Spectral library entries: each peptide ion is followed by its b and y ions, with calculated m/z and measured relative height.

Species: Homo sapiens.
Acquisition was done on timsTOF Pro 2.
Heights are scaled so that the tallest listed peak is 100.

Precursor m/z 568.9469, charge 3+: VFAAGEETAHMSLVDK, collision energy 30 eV
    247.144; 41 "b2"
    262.140; 39 "y2"
    318.181; 23 "b3"
    361.208; 15 "y3"
    389.218; 8 "b4"
    415.215; 60 "y7²⁺"
    450.734; 24 "y8²⁺"
    474.292; 21 "y4"
    501.258; 18 "y9²⁺"
    561.324; 23 "y5"
    565.779; 17 "y10²⁺"
    630.300; 33 "y11²⁺"
    658.811; 41 "y12²⁺"
    692.365; 34 "y6"
    694.330; 71 "y13²⁺"
    722.350; 20 "b14²⁺"
    729.848; 100 "y14²⁺"
    803.383; 41 "y15²⁺"
    805.373; 13 "b8"
    829.424; 16 "y7"
    900.461; 27 "y8"
    1001.508; 10 "y9"
    1130.551; 20 "y10"
    1259.594; 4 "y11"

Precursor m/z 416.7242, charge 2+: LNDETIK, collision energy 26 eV
    228.134; 9 "b2"
    260.197; 32 "y2"
    343.161; 36 "b3"
    361.245; 59 "y3"
    472.204; 21 "b4"
    490.287; 46 "y4"
    573.251; 46 "b5"
    605.314; 100 "y5"
    686.336; 20 "b6"
    719.357; 96 "y6"

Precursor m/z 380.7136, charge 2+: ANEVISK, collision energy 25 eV
    234.145; 70 "y2"
    315.130; 39 "b3"
    347.229; 100 "y3"
    414.198; 23 "b4"
    446.297; 55 "y4"
    575.340; 69 "y5"
    689.383; 29 "y6"

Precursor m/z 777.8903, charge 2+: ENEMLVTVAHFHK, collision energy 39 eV
    373.135; 100 "b3"
    431.240; 50 "y3"
    504.176; 38 "b4"
    568.299; 78 "y4"
    617.260; 47 "b5"
    639.336; 50 "y5"
    716.328; 43 "b6"
    738.405; 45 "y6"
    839.452; 48 "y7"
    938.521; 25 "y8"
    1051.605; 43 "y9"
    1182.645; 23 "y10"
    1311.688; 12 "y11"

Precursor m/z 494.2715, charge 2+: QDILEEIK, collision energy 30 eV
    244.093; 17 "b2"
    260.197; 37 "y2"
    357.177; 32 "b3"
    389.239; 31 "y3"
    470.261; 7 "b4"
    518.282; 100 "y4"
    631.366; 69 "y5"
    744.450; 31 "y6"
    859.477; 28 "y7"

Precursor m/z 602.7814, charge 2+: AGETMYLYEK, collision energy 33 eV
    258.108; 59 "b3"
    276.155; 89 "y2"
    359.156; 40 "b4"
    439.219; 70 "y3"
    490.197; 22 "b5"
    552.303; 100 "y4"
    653.260; 21 "b6"
    715.366; 77 "y5"
    766.344; 47 "b7"
    846.407; 25 "y6"
    947.454; 12 "y7"
    1076.497; 20 "y8"
    1133.518; 22 "y9"